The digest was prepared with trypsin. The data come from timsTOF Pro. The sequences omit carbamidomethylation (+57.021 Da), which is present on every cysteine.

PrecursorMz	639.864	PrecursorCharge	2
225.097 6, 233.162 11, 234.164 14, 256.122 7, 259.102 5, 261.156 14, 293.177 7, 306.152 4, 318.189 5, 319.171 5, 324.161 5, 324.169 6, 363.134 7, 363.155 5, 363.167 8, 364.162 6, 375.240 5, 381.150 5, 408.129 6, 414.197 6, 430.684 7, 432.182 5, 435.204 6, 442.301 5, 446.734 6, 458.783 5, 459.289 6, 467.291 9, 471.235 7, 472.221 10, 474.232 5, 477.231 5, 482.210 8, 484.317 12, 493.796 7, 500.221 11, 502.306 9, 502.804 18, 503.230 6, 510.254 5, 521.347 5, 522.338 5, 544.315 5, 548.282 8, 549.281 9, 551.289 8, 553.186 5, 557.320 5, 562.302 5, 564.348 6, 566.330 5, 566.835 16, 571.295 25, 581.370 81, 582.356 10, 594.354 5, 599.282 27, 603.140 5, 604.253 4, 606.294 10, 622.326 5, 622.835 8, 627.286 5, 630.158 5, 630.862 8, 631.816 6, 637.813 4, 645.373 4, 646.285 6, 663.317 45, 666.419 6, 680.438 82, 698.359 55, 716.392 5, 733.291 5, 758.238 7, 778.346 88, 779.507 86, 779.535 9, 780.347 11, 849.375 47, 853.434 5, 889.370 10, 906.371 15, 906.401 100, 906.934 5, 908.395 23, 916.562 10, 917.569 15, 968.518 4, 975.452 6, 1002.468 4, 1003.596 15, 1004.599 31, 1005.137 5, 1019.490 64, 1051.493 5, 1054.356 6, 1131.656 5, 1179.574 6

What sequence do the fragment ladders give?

Precursor (2+) at m/z 639.864: neutral mass 1277.713 Da.

y series, reading in from the C-terminus, initial value water plus a proton (19.018):
y(n) 484.317: +465.299 = an unread stretch
y(n) 581.370: +97.053 = P
y(n) 680.438: +99.068 = V
y(n) 779.507: +99.069 = V
y(n) 916.562: +137.055 = H
y(n) 1003.596: +87.034 = S
y(n) 1131.656: +128.060 = Q
Difference between MH+ and the last y ion: 147.06 = F

b-ion series, N-terminus onward, starting at 1.007 (a proton):
b(n) 363.167: +362.160 = an unread stretch
b(n) 500.221: +137.054 = H
b(n) 599.282: +99.061 = V
b(n) 698.359: +99.077 = V

The steps fix FQSHVVP{465.299}, where a mass stands for residues that they leave open.

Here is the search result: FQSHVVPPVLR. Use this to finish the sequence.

PVLR weighs 465.306, for the gap of 465.299.
Whole peptide: calculated 1277.724 Da, measured 1277.713.

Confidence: very strong, 99%
Matched peaks:
ion	m/z
b2-NH3	259.102
b3	363.167
b8 2+	446.734
y8 2+	458.783
y4-NH3	467.291
b4-H2O	482.210
y4	484.317
y9-NH3 2+	493.796
b4	500.221
y9 2+	502.306
y10-H2O 2+	557.320
y5-NH3	564.348
y10 2+	566.330
a5	571.295
y5	581.370
b5	599.282
precursor-H2O 2+	630.862
y6	680.438
b6	698.359
y7	779.507
y8	916.562
y9	1003.596
y10	1131.656